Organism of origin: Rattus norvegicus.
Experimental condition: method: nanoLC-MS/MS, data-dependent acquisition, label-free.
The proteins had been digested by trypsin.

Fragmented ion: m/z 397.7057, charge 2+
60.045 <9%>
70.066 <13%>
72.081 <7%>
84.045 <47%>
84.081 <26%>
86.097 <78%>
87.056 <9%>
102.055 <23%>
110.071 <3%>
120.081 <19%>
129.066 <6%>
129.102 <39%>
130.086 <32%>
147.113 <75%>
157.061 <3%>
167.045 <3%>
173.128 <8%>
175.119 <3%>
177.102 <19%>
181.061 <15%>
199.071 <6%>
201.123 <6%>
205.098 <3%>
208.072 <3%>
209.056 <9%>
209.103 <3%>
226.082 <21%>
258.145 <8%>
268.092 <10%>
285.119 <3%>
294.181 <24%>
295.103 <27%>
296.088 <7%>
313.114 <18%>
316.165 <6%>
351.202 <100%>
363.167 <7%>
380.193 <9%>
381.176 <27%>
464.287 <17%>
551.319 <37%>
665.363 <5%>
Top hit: ENSLGFK, 99%
PTMs: none; Mass error: -0.2 ppm; Peptide ends: one end was not made by the enzyme; Stretches of unproven order: none
Marked peaks:
60.045 <9%> imm. S
70.066 <13%> none
72.081 <7%> none
84.045 <47%> imm. E-H2O
84.081 <26%> imm. K-NH3
86.097 <78%> imm. L/I
87.056 <9%> imm. N
102.055 <23%> a1
110.071 <3%> none
120.081 <19%> imm. F
129.066 <6%> none
129.102 <39%> y1-H2O
130.086 <32%> y1-NH3
147.113 <75%> y1
157.061 <3%> none
167.045 <3%> none
173.128 <8%> int(SL-CO)
175.119 <3%> none
177.102 <19%> int(GF-CO)
181.061 <15%> none
199.071 <6%> none
201.123 <6%> int(SL)
205.098 <3%> int(GF)
208.072 <3%> none
209.056 <9%> none
209.103 <3%> none
226.082 <21%> b2-H2O
258.145 <8%> int(SLG)
268.092 <10%> none
285.119 <3%> none
294.181 <24%> y2
295.103 <27%> none
296.088 <7%> none
313.114 <18%> b3-H2O
316.165 <6%> none
351.202 <100%> y3
363.167 <7%> none
380.193 <9%> none
381.176 <27%> none
464.287 <17%> y4
551.319 <37%> y5
665.363 <5%> y6